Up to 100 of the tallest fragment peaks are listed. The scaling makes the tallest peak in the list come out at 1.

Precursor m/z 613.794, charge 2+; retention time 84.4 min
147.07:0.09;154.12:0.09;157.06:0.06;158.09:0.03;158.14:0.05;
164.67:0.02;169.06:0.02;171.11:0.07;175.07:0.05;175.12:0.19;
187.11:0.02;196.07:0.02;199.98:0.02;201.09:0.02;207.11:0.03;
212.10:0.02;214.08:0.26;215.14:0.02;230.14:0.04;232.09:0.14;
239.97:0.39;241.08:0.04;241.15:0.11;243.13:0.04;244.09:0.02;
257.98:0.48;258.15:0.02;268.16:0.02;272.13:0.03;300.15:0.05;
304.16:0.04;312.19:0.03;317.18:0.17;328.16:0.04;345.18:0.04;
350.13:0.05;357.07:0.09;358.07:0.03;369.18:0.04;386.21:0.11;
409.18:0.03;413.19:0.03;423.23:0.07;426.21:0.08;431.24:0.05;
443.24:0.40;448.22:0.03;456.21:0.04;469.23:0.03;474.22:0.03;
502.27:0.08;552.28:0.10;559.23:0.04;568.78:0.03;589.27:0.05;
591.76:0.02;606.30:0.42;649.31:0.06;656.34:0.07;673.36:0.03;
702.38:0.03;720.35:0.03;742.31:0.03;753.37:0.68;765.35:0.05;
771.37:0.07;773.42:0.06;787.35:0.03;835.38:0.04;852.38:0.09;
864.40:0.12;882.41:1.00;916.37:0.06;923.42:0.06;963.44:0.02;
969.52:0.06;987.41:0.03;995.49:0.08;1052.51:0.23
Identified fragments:
147.07  a2
157.06  b2-H2O
158.09  y1-NH3
171.11  internal GI
175.07  b2
175.12  y1
212.10  internal PN
214.08  b3-H2O
215.14  internal IE-CO
232.09  b3
243.13  internal IE
272.13  y2-NH3
300.15  internal GIE
317.18  a4
345.18  b4
369.18  y3-NH3
386.21  y3
426.21  y4-NH3
443.24  y4
456.21  b5-H2O
474.22  b5
589.27  y5-NH3
606.30  y5
753.37  y6
864.40  y7-H2O
882.41  y7
995.49  y8
1052.51  y9
Best candidate: SSGIEFYGPNR
Match confidence: almost certain
Lower-ranked matches: none close
PTMs: none | Molecular formula: C54H79N15O18 | Calculated monoisotopic mass: 1225.5728 Da | Species: Chlamydomonas reinhardtii | Measured neutral mass: 1225.573 Da | Order taken from the database: P9-N10

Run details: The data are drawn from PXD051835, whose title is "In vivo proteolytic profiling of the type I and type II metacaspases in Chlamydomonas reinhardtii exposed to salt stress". Material from Chlamydomonas reinhardtii was analysed. The proteins were cleaved with trypsin. Spectra from Q Exactive HF.